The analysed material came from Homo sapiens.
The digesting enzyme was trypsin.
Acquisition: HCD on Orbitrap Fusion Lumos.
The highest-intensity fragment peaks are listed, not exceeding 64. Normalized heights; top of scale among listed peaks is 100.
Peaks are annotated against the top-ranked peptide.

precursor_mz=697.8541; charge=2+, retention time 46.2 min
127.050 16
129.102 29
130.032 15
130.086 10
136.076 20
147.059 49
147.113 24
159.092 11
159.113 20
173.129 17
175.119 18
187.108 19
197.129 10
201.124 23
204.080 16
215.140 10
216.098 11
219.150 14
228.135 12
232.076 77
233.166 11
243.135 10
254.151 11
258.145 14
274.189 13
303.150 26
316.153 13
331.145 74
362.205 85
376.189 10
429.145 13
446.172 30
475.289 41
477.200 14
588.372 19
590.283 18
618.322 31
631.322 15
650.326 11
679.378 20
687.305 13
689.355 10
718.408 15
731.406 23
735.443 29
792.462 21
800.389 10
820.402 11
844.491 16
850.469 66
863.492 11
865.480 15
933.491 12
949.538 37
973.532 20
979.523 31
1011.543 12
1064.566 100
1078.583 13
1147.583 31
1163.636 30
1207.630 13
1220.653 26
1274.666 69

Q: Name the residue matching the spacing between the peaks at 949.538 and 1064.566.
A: Here the gap is 115.028, a match for aspartate (D) with its residue mass of 115.027.

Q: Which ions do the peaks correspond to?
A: y1 147.113, y3 362.205, y4 475.289, y5 588.372, y6 735.443, y7 850.469, y8 949.538, y9 1064.566, y10 1163.636, y11 1220.653, b2 232.076, b3 331.145, b4 446.172, y1-18 129.102, y1-17 130.086, y2-17 258.145, y6-17 718.408, a1 147.059, a2 204.080, a3 303.150, internal IS-28 173.129, internal IS 201.124, internal SQ 216.098, internal DFL 376.189, internal DVDF 477.200

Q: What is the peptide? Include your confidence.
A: C(+71.04)GVDVDFLISQK
Conf.: 90%